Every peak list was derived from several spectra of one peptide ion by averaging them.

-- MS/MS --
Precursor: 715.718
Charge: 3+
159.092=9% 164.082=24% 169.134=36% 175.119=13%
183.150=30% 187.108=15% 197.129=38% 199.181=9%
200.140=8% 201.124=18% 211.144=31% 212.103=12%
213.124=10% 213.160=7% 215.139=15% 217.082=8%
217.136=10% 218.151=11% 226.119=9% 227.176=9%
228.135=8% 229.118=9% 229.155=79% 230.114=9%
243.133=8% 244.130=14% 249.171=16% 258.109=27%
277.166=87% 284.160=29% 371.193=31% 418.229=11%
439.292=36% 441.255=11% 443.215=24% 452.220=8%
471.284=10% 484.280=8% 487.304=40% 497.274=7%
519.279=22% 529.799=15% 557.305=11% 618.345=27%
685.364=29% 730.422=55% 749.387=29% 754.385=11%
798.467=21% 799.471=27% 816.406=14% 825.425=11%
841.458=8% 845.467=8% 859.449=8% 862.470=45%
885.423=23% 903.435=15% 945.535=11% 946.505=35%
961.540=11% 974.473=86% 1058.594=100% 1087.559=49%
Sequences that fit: {"TIRADGAMSALPVLMVTAEAK": "99%"}
Molecular formula: C92H161N25O29S2; Theoretical neutral mass: 2144.1333 Da; Backbone bonds with an ion: 14 of 20; Source protein: Chemotaxis protein CheY (cheY, P0AE67); Residues: 71-91; Species: Escherichia coli; Stretches of unproven order: T1-I2, R3-D5, G6-A7, A18-E19, A20-K21
Labelled peaks: internal-LP-CO = 183.150, b2-H2O = 197.129, y2-H2O = 200.140, y2-NH3 = 201.124, internal-LP = 211.144, internal-VL = 213.160, b2 = 215.139, y2 = 218.151, y4 = 418.229, internal-PVLM = 441.255, b9-H2O++ = 443.215, b9++ = 452.220, y5 = 519.279, y10++ = 529.799, b5 = 557.305, y6 = 618.345, b7 = 685.364, y7 = 749.387, b8 = 816.406, y8 = 862.470, b9-H2O = 885.423, b9 = 903.435, y9 = 961.540, b10 = 974.473, y10 = 1058.594, b11 = 1087.559

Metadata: The sample is from Escherichia coli. Fragmentation | HCD.